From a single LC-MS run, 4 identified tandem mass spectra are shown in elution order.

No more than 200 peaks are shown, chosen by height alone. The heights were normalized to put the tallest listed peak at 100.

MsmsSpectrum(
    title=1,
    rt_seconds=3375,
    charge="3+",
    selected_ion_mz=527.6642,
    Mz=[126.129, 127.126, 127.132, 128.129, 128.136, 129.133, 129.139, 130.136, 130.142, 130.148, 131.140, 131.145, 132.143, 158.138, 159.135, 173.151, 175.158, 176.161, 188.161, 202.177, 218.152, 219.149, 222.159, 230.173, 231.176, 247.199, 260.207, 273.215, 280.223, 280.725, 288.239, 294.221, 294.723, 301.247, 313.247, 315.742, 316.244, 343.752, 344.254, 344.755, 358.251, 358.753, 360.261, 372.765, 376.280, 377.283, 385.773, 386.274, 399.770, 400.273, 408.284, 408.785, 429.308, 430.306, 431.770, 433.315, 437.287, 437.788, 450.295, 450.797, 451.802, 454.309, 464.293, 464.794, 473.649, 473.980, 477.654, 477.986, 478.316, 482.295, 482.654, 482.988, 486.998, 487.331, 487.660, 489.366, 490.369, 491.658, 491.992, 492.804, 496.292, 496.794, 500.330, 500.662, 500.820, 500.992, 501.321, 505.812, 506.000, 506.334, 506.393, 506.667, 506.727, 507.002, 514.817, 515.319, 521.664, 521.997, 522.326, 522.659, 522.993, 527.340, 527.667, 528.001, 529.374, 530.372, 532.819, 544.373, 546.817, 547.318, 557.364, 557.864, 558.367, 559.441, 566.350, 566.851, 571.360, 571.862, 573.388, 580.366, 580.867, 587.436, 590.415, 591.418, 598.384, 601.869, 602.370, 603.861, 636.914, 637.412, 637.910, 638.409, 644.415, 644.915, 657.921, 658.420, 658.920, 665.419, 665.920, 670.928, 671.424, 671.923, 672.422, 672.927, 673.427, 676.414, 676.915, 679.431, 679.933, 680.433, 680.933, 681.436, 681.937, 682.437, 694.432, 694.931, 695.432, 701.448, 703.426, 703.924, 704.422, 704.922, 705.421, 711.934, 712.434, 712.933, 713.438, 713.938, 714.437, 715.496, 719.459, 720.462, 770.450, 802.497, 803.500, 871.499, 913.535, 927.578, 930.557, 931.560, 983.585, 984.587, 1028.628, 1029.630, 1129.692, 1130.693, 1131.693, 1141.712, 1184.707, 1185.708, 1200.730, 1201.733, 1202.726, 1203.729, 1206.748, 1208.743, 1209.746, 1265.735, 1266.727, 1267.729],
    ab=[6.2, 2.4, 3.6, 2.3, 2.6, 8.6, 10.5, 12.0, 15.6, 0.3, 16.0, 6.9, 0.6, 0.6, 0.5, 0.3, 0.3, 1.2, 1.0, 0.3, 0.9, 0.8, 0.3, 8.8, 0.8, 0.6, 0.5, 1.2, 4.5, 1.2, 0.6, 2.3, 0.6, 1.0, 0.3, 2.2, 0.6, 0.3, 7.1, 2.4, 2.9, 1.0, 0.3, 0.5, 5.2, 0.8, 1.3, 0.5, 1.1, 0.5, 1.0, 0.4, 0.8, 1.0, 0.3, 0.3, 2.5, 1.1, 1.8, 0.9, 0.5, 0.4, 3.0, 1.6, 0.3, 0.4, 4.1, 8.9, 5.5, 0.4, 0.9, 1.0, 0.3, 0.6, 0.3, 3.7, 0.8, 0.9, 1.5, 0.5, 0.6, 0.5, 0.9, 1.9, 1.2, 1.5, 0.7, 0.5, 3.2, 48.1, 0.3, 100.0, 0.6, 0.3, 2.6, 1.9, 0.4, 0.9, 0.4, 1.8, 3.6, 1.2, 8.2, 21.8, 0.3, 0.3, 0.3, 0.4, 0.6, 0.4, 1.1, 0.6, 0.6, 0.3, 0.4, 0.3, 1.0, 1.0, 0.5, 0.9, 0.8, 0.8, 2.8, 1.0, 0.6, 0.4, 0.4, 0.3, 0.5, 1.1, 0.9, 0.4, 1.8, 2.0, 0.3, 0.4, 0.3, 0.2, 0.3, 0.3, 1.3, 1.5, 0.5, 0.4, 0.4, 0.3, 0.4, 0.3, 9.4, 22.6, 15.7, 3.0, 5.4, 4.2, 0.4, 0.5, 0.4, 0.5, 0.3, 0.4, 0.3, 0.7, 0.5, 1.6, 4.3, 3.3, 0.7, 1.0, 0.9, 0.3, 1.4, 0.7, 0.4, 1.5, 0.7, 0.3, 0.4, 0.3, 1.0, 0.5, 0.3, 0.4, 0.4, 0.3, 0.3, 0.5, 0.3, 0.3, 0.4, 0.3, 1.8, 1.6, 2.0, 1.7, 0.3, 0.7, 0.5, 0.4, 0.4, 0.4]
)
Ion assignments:
* 126.129 = tag reporter
* 127.126 = tag reporter
* 127.132 = tag reporter
* 128.129 = tag reporter
* 128.136 = tag reporter
* 129.133 = tag reporter
* 129.139 = tag reporter
* 130.136 = tag reporter
* 130.142 = tag reporter
* 130.148 = tag reporter
* 131.140 = tag reporter
* 131.145 = tag reporter
* 132.143 = tag reporter isotope
* 230.173 = whole tag
* 231.176 = whole tag isotope
* 294.221 = b1++
* 294.723 = b1++ isotope
* 358.251 = b2++
* 358.753 = b2++ isotope
* 376.280 = y1
* 377.283 = y1 isotope
* 431.770 = b3++
* 489.366 = y2
* 490.369 = y2 isotope
* 496.292 = b4++
* 496.794 = b4++ isotope
* 506.334 = parent-CH4SO+++
* 521.664 = parent-H2O+++
* 527.667 = parent+++
* 546.817 = b5++
* 547.318 = b5++ isotope
* 559.441 = a1
* 573.388 = y3-NH3
* 587.436 = b1
* 590.415 = y3
* 591.418 = y3 isotope
* 701.448 = y4-H2O
* 715.496 = b2
* 719.459 = y4
* 720.462 = y4 isotope
* 802.497 = y5-CH4SO
* 803.500 = y5-CH4SO isotope
* 927.578 = b4-CH4SO
* 930.557 = y6-CH4SO
* 931.560 = y6-CH4SO isotope
* 1028.628 = b5-CH4SO
* 1029.630 = b5-CH4SO isotope
* 1141.712 = b6-CH4SO
What it could be:
  (tmt)-K(tmt)QM(ox)ETIK(tmt) [0.90]
Mods: a TMT 6/10/11-plex tag on the N-terminus, a TMT 6/10/11-plex tag on K1, oxidation on M3 and a TMT 6/10/11-plex tag on K7 | Explained intensity: 36% | Precursor neutral mass: 1579.971 Da

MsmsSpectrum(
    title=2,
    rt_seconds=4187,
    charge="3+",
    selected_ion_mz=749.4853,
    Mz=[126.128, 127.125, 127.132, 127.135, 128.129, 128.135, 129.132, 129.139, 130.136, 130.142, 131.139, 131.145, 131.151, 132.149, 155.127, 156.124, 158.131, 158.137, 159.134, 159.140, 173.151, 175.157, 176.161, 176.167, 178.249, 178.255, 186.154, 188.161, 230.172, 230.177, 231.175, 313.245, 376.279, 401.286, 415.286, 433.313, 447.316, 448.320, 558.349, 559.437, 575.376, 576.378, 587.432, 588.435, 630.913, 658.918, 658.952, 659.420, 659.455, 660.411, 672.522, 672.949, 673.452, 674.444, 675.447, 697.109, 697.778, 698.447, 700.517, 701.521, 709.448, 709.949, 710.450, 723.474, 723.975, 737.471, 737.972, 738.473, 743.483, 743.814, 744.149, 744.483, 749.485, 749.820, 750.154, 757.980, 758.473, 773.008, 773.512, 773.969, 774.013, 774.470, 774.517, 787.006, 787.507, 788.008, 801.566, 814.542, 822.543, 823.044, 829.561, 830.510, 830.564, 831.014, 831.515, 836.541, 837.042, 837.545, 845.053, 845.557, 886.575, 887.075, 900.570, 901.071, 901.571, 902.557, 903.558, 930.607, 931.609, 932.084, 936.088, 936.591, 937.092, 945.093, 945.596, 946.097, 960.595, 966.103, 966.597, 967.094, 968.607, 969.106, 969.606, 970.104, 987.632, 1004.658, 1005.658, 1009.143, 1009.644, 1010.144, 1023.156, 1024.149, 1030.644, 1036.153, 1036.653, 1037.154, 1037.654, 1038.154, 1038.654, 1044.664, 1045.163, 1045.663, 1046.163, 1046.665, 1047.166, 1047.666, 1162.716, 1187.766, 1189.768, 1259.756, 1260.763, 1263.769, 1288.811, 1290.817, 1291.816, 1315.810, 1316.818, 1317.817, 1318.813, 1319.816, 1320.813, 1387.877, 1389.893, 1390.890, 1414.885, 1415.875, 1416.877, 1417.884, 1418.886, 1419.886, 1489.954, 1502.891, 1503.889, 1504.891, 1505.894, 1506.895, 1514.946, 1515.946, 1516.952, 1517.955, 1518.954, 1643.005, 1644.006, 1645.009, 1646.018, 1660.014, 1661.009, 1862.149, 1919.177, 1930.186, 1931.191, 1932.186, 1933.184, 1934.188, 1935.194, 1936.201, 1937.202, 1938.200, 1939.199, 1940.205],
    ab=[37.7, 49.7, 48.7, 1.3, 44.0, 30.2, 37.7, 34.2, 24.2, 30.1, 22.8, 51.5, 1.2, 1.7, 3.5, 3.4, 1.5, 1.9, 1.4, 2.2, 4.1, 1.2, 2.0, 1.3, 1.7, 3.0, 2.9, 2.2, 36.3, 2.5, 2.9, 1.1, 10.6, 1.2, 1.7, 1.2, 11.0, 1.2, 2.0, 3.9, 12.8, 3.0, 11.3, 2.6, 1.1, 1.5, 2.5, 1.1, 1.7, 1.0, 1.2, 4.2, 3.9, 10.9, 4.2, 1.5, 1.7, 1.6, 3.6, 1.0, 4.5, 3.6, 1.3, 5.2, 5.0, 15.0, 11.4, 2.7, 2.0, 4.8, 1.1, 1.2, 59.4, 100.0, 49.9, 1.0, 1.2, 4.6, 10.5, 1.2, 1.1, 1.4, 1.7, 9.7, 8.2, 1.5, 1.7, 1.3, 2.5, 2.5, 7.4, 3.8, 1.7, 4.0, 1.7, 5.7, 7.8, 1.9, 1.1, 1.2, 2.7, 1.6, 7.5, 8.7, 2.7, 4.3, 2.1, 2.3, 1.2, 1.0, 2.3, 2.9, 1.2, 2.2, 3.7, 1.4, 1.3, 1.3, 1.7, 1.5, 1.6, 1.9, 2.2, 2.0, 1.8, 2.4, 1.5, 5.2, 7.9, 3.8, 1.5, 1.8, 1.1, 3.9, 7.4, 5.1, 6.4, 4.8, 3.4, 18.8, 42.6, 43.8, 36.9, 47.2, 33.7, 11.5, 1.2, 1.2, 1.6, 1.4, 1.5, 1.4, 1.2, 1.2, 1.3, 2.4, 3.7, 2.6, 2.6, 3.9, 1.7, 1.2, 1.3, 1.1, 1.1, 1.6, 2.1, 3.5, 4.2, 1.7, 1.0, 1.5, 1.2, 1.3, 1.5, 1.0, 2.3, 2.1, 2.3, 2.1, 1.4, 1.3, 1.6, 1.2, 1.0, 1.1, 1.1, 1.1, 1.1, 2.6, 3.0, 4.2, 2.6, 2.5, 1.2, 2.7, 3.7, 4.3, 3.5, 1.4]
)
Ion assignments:
* 126.128 = tag reporter
* 127.125 = tag reporter
* 127.132 = tag reporter
* 127.135 = tag reporter
* 128.129 = tag reporter
* 128.135 = tag reporter
* 129.132 = tag reporter
* 129.139 = tag reporter
* 130.136 = tag reporter
* 130.142 = tag reporter
* 131.139 = tag reporter
* 131.145 = tag reporter
* 131.151 = tag reporter
* 132.149 = tag reporter isotope
* 230.172 = whole tag
* 231.175 = whole tag isotope
* 376.279 = y1
* 415.286 = b3++
* 447.316 = y2
* 448.320 = y2 isotope
* 558.349 = y3-NH3
* 559.437 = a1
* 575.376 = y3
* 576.378 = y3 isotope
* 587.432 = b1
* 588.435 = b1 isotope
* 658.918 = y8++
* 659.420 = y8++ isotope
* 672.522 = a2
* 672.949 = b6++
* 673.452 = b6++ isotope
* 674.444 = y4
* 675.447 = y4 isotope
* 700.517 = b2
* 701.521 = b2 isotope
* 709.448 = y9++
* 709.949 = y9++ isotope
* 710.450 = y9++ 2nd isotope
* 737.471 = b7++
* 737.972 = b7++ isotope
* 738.473 = b7++ 2nd isotope
* 743.483 = parent-H2O+++
* 743.814 = parent-NH3+++
* 744.149 = parent-NH3+++ isotope
* 744.483 = parent-NH3+++ 2nd isotope
* 749.485 = parent+++
* 749.820 = parent+++ isotope
* 750.154 = parent+++ 2nd isotope
* 773.512 = y5
* 773.969 = y10++
* 774.470 = y10++ isotope
* 787.006 = b8++
* 787.507 = b8++ isotope
* 788.008 = b8++ 2nd isotope
* 801.566 = a3
* 829.561 = b3
* 830.510 = y11++
* 830.564 = b3 isotope
* 831.014 = y11++ isotope
* 831.515 = y11++ 2nd isotope
* 836.541 = b9++
* 837.042 = b9++ isotope
* 837.545 = b9++ 2nd isotope
* 900.570 = b10++
* 901.071 = b10++ isotope
* 901.571 = b10++ 2nd isotope
* 902.557 = y6
* 903.558 = y6 isotope
* 930.607 = b4
* 931.609 = b4 isotope
* 936.088 = b11++
* 936.591 = b11++ isotope
* 937.092 = b11++ 2nd isotope
* 987.632 = b5
* 1417.884 = y9
* 1418.886 = y9 isotope
* 1419.886 = y9 2nd isotope
* 1660.014 = y11
* 1661.009 = y11 isotope
What it could be:
  (tmt)-K(tmt)LETGK(tmt)EVVQAK(tmt) [0.99]
Mods: a TMT 6/10/11-plex tag on the N-terminus, a TMT 6/10/11-plex tag on K1, a TMT 6/10/11-plex tag on K6 and a TMT 6/10/11-plex tag on K12 | Explained intensity: 65% | Precursor neutral mass: 2245.434 Da

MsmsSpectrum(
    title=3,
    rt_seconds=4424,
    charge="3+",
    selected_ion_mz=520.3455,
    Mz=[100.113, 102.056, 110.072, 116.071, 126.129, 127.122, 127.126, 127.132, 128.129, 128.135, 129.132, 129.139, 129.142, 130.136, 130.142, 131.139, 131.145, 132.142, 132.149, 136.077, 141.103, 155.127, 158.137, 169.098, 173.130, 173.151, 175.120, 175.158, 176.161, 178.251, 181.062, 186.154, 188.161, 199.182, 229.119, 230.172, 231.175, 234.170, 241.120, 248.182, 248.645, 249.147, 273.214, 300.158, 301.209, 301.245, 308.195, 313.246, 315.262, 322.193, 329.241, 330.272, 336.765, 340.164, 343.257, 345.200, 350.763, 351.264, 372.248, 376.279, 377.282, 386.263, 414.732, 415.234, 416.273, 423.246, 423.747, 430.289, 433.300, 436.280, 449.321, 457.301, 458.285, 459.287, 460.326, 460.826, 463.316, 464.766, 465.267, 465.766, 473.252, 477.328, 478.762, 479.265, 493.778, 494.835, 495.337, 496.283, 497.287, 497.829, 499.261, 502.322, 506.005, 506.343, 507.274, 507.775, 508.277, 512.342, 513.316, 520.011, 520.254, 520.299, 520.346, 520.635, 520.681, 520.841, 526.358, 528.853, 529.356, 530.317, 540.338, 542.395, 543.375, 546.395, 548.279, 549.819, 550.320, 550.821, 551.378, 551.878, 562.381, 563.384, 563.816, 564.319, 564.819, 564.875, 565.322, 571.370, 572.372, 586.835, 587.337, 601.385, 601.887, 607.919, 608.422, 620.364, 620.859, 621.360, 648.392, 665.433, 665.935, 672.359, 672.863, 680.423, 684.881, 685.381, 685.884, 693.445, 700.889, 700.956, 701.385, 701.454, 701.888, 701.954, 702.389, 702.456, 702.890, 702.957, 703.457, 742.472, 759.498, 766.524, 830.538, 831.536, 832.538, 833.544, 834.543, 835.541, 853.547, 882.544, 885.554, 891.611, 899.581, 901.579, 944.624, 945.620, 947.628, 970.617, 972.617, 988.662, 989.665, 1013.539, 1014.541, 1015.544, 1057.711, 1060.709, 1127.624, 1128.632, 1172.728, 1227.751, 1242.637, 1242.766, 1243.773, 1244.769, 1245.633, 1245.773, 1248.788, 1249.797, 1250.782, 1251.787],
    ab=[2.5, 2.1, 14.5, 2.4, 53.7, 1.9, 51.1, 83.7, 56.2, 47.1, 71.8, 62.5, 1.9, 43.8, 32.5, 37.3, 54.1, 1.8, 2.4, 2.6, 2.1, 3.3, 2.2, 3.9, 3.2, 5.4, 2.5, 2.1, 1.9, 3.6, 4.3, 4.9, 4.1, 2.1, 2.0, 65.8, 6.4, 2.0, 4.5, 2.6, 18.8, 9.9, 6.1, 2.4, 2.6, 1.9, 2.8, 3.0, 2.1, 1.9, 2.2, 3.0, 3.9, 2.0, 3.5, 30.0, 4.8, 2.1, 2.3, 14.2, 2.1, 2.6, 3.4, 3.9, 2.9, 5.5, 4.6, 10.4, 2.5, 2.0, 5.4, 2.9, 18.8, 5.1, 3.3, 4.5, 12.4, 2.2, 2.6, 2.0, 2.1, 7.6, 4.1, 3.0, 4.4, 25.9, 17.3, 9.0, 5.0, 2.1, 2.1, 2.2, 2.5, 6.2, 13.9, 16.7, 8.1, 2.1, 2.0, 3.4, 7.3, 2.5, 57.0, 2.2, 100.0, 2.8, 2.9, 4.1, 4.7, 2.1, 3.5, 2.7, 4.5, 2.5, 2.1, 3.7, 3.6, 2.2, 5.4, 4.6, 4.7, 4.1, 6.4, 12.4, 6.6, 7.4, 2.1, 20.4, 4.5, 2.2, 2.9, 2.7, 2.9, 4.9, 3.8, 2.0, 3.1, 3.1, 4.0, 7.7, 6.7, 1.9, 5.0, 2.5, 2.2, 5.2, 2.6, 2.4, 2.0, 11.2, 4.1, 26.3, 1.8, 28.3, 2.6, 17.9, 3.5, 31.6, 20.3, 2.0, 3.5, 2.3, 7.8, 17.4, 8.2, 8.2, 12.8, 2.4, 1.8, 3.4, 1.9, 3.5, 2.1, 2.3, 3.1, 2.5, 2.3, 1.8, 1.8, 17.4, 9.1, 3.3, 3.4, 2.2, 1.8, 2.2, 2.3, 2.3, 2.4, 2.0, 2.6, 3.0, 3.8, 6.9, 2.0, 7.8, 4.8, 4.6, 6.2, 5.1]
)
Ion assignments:
* 126.129 = tag reporter
* 127.122 = tag reporter
* 127.126 = tag reporter
* 127.132 = tag reporter
* 128.129 = tag reporter
* 128.135 = tag reporter
* 129.132 = tag reporter
* 129.139 = tag reporter
* 129.142 = tag reporter
* 130.136 = tag reporter
* 130.142 = tag reporter
* 131.139 = tag reporter
* 131.145 = tag reporter
* 132.142 = tag reporter isotope
* 132.149 = tag reporter isotope
* 230.172 = whole tag
* 231.175 = whole tag isotope
* 345.200 = b1
* 376.279 = y1
* 377.282 = y1 isotope
* 430.289 = a2
* 458.285 = b2
* 459.287 = b2 isotope
* 477.328 = y2
* 494.835 = y5++
* 495.337 = y5++ isotope
* 512.342 = PGK(tmt) internal
* 520.346 = parent+++
* 520.681 = parent+++ isotope
* 543.375 = a3
* 551.378 = y6++
* 551.878 = y6++ isotope
* 571.370 = b3
* 572.372 = b3 isotope
* 607.919 = y7++
* 608.422 = y7++ isotope
* 891.611 = y4
* 988.662 = y5
* 989.665 = y5 isotope
What it could be:
  (tmt)-DILPGK(tmt)TK(tmt) [0.85]
Mods: a TMT 6/10/11-plex tag on the N-terminus, a TMT 6/10/11-plex tag on K6 and a TMT 6/10/11-plex tag on K8 | Explained intensity: 58% | Precursor neutral mass: 1558.015 Da

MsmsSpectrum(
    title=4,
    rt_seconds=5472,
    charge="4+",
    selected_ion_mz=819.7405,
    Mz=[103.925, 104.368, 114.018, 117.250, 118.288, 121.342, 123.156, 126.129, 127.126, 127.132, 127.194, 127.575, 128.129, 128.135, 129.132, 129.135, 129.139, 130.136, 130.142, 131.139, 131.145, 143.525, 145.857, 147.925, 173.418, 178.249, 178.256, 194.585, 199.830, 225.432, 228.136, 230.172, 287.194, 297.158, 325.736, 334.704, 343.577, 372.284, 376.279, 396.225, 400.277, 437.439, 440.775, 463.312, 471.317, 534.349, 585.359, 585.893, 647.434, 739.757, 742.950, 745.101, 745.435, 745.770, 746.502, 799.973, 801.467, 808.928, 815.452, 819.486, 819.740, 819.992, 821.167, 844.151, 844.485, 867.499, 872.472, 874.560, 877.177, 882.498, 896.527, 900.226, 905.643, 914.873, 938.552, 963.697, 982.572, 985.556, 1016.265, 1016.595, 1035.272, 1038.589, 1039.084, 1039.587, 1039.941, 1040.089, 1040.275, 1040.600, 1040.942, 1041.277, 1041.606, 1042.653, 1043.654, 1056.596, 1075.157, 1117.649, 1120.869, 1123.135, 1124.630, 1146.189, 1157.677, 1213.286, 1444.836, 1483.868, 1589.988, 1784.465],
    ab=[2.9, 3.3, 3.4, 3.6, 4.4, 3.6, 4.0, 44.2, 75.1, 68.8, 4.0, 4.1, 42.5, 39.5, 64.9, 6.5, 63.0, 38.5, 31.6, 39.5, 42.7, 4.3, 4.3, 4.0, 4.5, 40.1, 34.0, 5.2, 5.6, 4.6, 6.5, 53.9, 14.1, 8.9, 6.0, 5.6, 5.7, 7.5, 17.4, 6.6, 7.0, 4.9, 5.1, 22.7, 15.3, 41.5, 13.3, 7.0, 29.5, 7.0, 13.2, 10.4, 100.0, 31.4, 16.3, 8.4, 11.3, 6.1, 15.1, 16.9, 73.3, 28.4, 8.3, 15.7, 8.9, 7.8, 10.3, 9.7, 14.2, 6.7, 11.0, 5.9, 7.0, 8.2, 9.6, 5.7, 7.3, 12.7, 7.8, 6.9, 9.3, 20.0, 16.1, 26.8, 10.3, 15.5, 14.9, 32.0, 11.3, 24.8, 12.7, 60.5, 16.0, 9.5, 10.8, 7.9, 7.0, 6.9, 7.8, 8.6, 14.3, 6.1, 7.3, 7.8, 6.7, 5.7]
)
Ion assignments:
* 126.129 = tag reporter
* 127.126 = tag reporter
* 127.132 = tag reporter
* 128.129 = tag reporter
* 128.135 = tag reporter
* 129.132 = tag reporter
* 129.135 = tag reporter
* 129.139 = tag reporter
* 130.136 = tag reporter
* 130.142 = tag reporter
* 131.139 = tag reporter
* 131.145 = tag reporter
* 228.136 = QV internal
* 230.172 = whole tag
* 287.194 = b1
* 297.158 = PAQ internal
* 372.284 = a2
* 376.279 = y1
* 396.225 = PAQV internal
* 400.277 = b2
* 463.312 = y2
* 471.317 = b3
* 534.349 = y3
* 585.359 = b4
* 647.434 = y4
* 742.950 = b11++
* 745.435 = b15+++
* 745.770 = b15+++ isotope
* 746.502 = y5
* 799.973 = b12++
* 801.467 = b17+++
* 815.452 = b6
* 819.740 = parent++++
* 819.992 = parent++++ isotope
* 844.151 = b18+++
* 844.485 = b18+++ isotope
* 872.472 = b7
* 874.560 = y6
* 877.177 = b19+++
* 896.527 = y12++
* 914.873 = b20+++
* 938.552 = b21+++
* 985.556 = b8
* 1038.589 = b9-H2O
* 1042.653 = y8
* 1043.654 = y8 isotope
* 1056.596 = b9
* 1075.157 = y13++
* 1117.649 = b15++
* 1146.189 = y15++
* 1157.677 = y9
What it could be:
  (tmt)-GLANTEGLAAK(tmt)NYK(tmt)DPAQVLASK(tmt) [0.99]
Mods: a TMT 6/10/11-plex tag on the N-terminus, a TMT 6/10/11-plex tag on K11, a TMT 6/10/11-plex tag on K14 and a TMT 6/10/11-plex tag on K23 | Explained intensity: 73% | Precursor neutral mass: 3274.933 Da

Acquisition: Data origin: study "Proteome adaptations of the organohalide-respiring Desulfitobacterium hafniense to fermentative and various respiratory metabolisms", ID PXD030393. The biological source of the sample is Desulfitobacterium hafniense DCB-2. Sample details: strain: DCB-2; material: cells; extract: OFF-Gel peptide fraction; fraction: 11. The proteins were cleaved with trypsin. Peptides were fragmented with HCD and the spectra were recorded on Orbitrap Fusion Lumos.